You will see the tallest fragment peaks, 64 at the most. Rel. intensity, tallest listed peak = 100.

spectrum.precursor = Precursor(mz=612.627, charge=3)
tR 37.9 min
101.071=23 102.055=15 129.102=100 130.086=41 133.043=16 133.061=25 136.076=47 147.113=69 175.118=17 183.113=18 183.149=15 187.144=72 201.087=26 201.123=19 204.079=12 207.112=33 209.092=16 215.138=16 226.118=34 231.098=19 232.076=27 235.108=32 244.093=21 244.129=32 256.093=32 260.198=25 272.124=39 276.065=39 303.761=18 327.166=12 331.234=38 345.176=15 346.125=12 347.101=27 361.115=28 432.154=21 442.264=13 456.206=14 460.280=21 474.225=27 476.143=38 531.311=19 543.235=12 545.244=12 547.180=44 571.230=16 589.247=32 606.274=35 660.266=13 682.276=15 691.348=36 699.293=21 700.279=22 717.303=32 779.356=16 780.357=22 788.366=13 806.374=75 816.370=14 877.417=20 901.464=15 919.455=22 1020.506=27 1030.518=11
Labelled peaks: 129.102 [y1-18]; 806.374 [y7]; 147.113 [y1]; 130.086 [y1-17]; 272.124 [int. AEA]; 476.143 [int. DC(+57.02)AE]; 331.234 [y3]; 691.348 [y6]; 226.118 [b2-18]; 589.247 [b5]; 717.303 [b6]; 244.129 [b2]; 361.115 [int. C(+57.02)AE]; 347.101 [int. DC(+57.02)A]; 474.225 [b4]; 1020.506 [y9]; 260.198 [y2]; 101.071 [Q immonium]; 700.279 [b6-17]; 919.455 [y8]; 460.280 [y4]; 432.154 [int. C(+57.02)AEA]; 699.293 [b6-18]; 531.311 [y5]; 571.230 [b5-18]; 133.043 [C(cam) immonium]; 345.176 [b3]; 102.055 [E immonium]; 456.206 [b4-18]; 816.370 [b7]; 442.264 [y4-18]; 788.366 [y7-18]; 327.166 [b3-18]; 346.125 [int. TED]; 1030.518 [b9]
Suggested sequence: DKTEDQVTIDC(+57.02)AEAIK
Confidence: almost certain, 99%
Formula: C75H126N20O31S
Theoretical neutral mass: 1834.8619 Da
Share of listed intensity explained: 59%
Bonds covered: 14 of 15
Residues whose order the peaks leave open: D1-K2

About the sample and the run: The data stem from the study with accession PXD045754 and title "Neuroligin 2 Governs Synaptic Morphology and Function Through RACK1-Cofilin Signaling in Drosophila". The sample comes from Drosophila melanogaster. Sample conditions: extract: affinity pull-down. The proteins were cleaved with trypsin. The instrument was Q Exactive, and the fragmentation method was HCD.